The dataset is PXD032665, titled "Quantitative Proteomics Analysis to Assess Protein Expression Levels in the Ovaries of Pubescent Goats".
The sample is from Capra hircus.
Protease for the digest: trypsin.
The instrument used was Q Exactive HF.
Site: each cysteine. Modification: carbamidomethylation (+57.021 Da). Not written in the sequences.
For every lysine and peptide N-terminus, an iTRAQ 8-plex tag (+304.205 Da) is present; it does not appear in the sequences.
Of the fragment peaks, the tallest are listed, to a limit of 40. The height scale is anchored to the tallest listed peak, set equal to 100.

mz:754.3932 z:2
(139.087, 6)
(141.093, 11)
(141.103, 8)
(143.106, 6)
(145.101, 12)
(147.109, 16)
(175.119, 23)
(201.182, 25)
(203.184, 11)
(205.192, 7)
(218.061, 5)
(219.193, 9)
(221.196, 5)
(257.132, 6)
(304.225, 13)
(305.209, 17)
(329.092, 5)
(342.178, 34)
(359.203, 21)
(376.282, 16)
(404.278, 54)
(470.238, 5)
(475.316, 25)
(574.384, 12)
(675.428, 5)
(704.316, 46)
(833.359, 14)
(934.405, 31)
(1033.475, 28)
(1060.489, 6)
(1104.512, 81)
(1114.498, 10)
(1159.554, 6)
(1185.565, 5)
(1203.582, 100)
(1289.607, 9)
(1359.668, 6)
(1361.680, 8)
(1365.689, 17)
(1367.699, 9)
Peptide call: VAVTEGCQPSR
Match probability: 99%
Chemical formula: C55[13C]7H106N19[15N]O21S; Explained intensity: 55%; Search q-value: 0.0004; Observed mass: 1506.772 Da
Marked peaks: 175.119: y(1); 218.061: int(GC); 342.178: y(3)-NH3; 359.203: y(3); 376.282: a(1); 404.278: b(1); 470.238: y(4)-NH3; 475.316: b(2); 574.384: b(3); 675.428: b(4); 704.316: y(6); 833.359: y(7); 934.405: y(8); 1033.475: y(9); 1104.512: y(10)